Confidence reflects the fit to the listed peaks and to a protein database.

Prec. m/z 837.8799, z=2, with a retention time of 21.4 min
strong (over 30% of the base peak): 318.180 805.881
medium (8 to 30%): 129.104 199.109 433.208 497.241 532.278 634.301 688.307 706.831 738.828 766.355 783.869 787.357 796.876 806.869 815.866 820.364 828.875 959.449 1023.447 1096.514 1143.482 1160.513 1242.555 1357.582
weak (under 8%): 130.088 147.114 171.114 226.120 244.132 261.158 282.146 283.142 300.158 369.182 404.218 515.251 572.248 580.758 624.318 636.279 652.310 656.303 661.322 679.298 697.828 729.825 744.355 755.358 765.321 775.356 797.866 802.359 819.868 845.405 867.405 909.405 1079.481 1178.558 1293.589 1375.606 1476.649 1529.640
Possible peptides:
1) TPTSQHNTM[Oxidation]EVDGNK, firm
PTMs: oxidation on M9 | Error: +8.2 ppm | Cleavages seen: 13 of 14 | From protein: Transcription factor SOX-5 (SOX5, P35711) | Location: 82-96 | Measured neutral mass: 1673.745 Da | Order not shown by the fragments: S4-Q5
Annotation:
m/z 129.104: y1-H2O
m/z 130.088: y1-NH3
m/z 147.114: y1
m/z 171.114: a2
m/z 199.109: b2
m/z 244.132: y2-NH3
m/z 261.158: y2
m/z 282.146: b3-H2O
m/z 300.158: b3
m/z 318.180: y3
m/z 369.182: b4-H2O
m/z 433.208: y4
m/z 497.241: b5-H2O
m/z 515.251: b5
m/z 532.278: y5
m/z 572.248: b10^2
m/z 580.758: y10^2
m/z 624.318: a6
m/z 634.301: b6-H2O
m/z 636.279: y11-NH3^2
m/z 652.310: b6
m/z 656.303: y12-CH4SO^2
m/z 661.322: y6
m/z 679.298: b12^2
m/z 688.307: y12^2
m/z 706.831: y13-CH4SO^2
m/z 729.825: y13-H2O^2
m/z 738.828: y13^2
m/z 744.355: y7-CH4SO
m/z 755.358: y14-CH4SO^2
m/z 766.355: b7
m/z 787.357: y14^2
m/z 805.881: precursor-CH4SO^2
m/z 828.875: precursor-H2O^2
m/z 845.405: y8-CH4SO
m/z 867.405: b8
m/z 909.405: y8
m/z 959.449: y9-CH4SO
m/z 1023.447: y9
m/z 1079.481: b10-CH4SO
m/z 1096.514: y10-CH4SO
m/z 1143.482: b10
m/z 1160.513: y10
m/z 1178.558: b11-CH4SO
m/z 1242.555: b11
m/z 1293.589: b12-CH4SO
m/z 1357.582: b12
m/z 1375.606: y12
m/z 1476.649: y13

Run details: Taxon: Homo sapiens. The peptides come from proteins digested with trypsin. The peptide ions were fragmented by HCD.